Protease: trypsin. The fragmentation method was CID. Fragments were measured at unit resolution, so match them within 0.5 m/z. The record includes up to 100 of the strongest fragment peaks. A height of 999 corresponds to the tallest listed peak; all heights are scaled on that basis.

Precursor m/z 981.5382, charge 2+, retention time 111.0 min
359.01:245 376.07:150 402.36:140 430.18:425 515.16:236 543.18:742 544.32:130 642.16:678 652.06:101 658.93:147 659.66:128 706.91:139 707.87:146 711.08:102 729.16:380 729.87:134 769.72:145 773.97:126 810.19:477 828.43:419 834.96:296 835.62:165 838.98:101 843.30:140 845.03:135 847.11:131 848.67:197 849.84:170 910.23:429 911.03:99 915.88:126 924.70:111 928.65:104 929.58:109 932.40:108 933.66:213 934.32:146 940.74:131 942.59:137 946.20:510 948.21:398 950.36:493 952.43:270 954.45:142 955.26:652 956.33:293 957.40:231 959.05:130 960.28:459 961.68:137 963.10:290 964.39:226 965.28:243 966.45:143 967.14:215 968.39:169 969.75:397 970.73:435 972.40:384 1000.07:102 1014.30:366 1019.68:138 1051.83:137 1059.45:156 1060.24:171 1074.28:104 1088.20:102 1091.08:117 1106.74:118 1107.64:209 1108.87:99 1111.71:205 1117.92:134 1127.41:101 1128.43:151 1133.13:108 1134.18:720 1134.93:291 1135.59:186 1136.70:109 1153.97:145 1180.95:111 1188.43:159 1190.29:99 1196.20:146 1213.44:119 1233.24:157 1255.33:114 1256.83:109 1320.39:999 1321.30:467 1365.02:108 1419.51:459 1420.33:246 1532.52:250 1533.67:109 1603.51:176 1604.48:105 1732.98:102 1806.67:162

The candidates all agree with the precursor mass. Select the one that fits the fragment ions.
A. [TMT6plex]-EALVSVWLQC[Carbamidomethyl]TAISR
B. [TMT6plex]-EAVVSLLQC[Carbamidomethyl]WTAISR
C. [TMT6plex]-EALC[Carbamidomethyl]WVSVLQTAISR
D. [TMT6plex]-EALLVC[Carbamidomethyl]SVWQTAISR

Chosen: A ([TMT6plex]-EALVSVWLQC[Carbamidomethyl]TAISR).

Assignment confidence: 0.99
What each peak is: 359.01 b1; 430.18 b2; 515.16 a3; 543.18 b3; 544.32 b3 iso1; 642.16 b4; 706.91 y6; 711.08 b5-H2O; 729.16 b5; 810.19 b6-H2O; 828.43 b6; 948.21 y8; 972.40 precursor-H2O++; 1014.30 b7; 1127.41 b8; 1134.18 y9; 1233.24 y10; 1255.33 b9; 1320.39 y11; 1321.30 y11 iso1; 1419.51 y12; 1420.33 y12 iso1; 1532.52 y13; 1533.67 y13 iso1; 1603.51 y14; 1604.48 y14 iso1